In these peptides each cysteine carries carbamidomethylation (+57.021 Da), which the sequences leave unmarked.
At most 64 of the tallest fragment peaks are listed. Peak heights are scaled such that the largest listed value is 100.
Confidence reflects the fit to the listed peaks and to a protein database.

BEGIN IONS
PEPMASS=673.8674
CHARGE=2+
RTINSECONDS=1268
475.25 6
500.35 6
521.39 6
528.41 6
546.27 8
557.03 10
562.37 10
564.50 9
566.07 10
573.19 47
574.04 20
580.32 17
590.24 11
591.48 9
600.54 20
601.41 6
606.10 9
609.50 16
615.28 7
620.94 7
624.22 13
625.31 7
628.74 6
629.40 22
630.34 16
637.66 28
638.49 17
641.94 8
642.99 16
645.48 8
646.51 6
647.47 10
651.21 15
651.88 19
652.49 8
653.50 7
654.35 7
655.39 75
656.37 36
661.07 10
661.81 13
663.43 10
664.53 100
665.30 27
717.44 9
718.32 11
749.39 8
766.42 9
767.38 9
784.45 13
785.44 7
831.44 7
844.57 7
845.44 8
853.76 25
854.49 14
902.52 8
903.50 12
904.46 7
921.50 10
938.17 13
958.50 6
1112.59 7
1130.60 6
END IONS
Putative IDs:
  KSDLERTELQK, 95%
Molecular formula: C56H99N17O21
Calculated mass: 1345.7201 Da
Precursor mass error: +0.1 ppm
Cleavages seen: 2 of 10
Source protein: leucine--tRNA ligase (CHLRE_13g578451v5, A0A2K3D070)
Residues: 381-391
Species: Chlamydomonas reinhardtii
Fragment assignments: b5 (573.19) | b5 isotope (574.04) | prec-H2O^2+ (664.53) | y7 (903.50) | y7 isotope (904.46)

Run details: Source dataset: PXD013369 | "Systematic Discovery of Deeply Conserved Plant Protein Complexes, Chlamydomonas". Origin (species): Chlamydomonas reinhardtii. Native lysis (liquid N2 grinding, freeze-thaw, NP40 buffer, sonication) or CelLytic PN nuclear extraction; SEC (BioSep-SEC-s4000) or mixed-bed ion exchange (PolyWAX-PolyWAX-PolyCAT); trypsin digestion (SP3 or in solution); C18 desalting; 75 min topspeed CID LC-MS/MS on Orbitrap Fusion or Fusion Lumos. Conditions of this sample: run type: fraction series; material: whole cells; fraction: 50. Proteolysis: trypsin. The data were collected using CID fragmentation. Fragment tolerance: 0.5 m/z.